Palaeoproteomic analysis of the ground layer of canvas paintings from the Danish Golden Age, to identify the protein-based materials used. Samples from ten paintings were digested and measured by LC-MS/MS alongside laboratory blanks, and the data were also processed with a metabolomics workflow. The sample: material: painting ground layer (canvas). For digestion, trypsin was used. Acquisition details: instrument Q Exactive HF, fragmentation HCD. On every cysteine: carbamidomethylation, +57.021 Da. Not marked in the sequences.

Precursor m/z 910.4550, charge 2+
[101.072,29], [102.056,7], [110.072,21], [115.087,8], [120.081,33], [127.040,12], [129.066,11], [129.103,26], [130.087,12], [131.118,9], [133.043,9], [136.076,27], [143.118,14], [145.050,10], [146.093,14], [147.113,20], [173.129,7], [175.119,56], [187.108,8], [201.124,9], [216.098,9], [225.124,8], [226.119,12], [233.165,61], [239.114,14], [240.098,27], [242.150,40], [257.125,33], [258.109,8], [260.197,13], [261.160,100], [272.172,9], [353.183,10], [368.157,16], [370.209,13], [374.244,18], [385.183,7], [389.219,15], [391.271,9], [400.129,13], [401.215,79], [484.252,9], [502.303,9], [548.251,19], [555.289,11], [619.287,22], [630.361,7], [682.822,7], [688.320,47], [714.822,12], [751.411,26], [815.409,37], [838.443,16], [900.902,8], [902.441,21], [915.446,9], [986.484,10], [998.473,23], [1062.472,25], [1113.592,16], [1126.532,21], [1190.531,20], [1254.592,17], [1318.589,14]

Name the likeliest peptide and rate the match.
LFLQQQCSPVAM(+15.99)PQ(+0.98)R
Reliability: very high

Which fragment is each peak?
261.160: b2
401.215: y3
233.165: a2
175.119: y1
242.150: int LQ
815.409: y7
120.081: immonium F
257.125: int QQ
101.072: immonium Q
751.411: y7-CH4SO
1062.472: y9
998.473: y9-CH4SO
619.287: y5
902.441: y8
1126.532: y10-CH4SO
1190.531: y10
548.251: y4
374.244: b3
1254.592: y11-CH4SO
838.443: y8-CH4SO
389.219: int FLQ
1318.589: y11
370.209: int LQQ
714.822: y12-H2O²⁺
555.289: y5-CH4SO
484.252: y4-CH4SO
502.303: b4
133.043: immonium C(cam)
385.183: int QQQ
630.361: b5

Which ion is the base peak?
The ion b2 gives the peak at m/z 261.160; it corresponds to the first 2 residues (LF), charge 1+.

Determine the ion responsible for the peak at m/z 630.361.
At m/z 630.361: b5, corresponding to the first 5 residues (LFLQQ), charge 1+.

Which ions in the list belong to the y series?
y1, y3, y4, y5, y7, y8, y9, y10 and y11.

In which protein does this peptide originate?
LMW-glutenin (B5ANT6, Triticum aestivum), residues 158 to 172 (other genes whose proteins hold it: 40).